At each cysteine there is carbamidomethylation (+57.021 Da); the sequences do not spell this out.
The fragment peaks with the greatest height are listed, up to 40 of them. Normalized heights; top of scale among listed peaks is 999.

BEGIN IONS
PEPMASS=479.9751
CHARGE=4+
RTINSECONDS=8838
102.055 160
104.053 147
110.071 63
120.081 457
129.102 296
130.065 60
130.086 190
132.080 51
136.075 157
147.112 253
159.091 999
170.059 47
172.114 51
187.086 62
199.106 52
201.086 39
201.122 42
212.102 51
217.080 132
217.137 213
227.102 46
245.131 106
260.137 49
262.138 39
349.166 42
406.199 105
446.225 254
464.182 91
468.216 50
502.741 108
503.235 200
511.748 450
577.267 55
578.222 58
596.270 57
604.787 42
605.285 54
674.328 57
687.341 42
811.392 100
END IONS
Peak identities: 159.091 [immonium W] | 120.081 [immonium F] | 511.748 [y9++] | 129.102 [y1-H2O] | 446.225 [y4] | 147.112 [y1] | 217.137 [a2] | 503.235 [y9-NH3++] | 130.086 [y1-NH3] | 102.055 [immonium E] | 104.053 [immonium M] | 217.080 [internal-SE] | 502.741 [y9-H2O++] | 245.131 [b2] | 406.199 [y7++] | 811.392 [y7] | 110.071 [immonium H] | 674.328 [y6] | 596.270 [y10-NH3++] | 577.267 [internal-PNHDL] | 605.285 [y10++ M+1] | 212.102 [internal-PN] | 349.166 [y3] | 604.787 [y10++] | 201.122 [internal-IS] | 262.138 [y2]
Rank 1: MISEFTWPNHDLPSDK - 0.99
PTMs: none
Formula: C86H125N21O27S
Calculated monoisotopic mass: 1915.8774 Da
Precursor mass error: -3.2 ppm
Bond coverage: 9 of 15
From protein: Unconventional myosin-Id (MYO1D, O94832)
Species: Homo sapiens
Neutral mass: 1915.871 Da
Residues the ladder does not order: M1-I2, S3-T6, P8-N9, D11-L12

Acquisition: This sample is of Homo sapiens origin. Sample conditions: material: colorectal tissue, microdissected cells (FFPE); clinical group: normal mucosa. The enzyme used for digestion was trypsin. MS/MS fragmentation: HCD.